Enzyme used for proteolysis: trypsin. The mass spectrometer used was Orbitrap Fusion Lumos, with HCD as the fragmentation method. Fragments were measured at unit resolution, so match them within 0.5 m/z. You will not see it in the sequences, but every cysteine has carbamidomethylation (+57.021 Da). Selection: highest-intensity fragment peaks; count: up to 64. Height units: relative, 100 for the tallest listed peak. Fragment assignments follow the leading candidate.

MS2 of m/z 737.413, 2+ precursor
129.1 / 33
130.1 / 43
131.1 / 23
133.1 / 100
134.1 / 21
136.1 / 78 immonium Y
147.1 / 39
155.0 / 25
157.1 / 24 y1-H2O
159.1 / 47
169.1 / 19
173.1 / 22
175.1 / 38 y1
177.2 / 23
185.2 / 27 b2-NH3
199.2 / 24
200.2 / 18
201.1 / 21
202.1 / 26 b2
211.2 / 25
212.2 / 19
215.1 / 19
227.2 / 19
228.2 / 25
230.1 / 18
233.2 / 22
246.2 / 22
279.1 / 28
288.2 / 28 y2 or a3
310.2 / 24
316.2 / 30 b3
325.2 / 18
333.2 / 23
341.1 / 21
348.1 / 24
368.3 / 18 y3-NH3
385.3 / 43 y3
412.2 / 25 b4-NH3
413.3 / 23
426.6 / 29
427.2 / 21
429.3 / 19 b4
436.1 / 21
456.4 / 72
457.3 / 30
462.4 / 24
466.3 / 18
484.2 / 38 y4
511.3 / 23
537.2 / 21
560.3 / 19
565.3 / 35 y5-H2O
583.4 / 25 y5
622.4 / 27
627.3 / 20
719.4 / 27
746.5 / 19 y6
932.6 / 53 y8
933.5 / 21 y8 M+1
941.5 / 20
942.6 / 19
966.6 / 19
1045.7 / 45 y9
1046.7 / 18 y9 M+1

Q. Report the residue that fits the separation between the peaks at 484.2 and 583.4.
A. With a residue mass of 99.1, valine (V) matches the gap of 99.2.

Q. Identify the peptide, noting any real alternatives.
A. {"SNNLLGEYVVPLR": "99%"}

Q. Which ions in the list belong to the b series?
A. b2, b3 and b4.

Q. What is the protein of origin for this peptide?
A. Phosphoinositide phospholipase C (Tb11.02.3780, Q385H1), residues 671 to 683.

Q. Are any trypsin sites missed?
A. The peptide contains none.

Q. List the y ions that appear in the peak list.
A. y1, y3, y4, y5, y6, y8 and y9.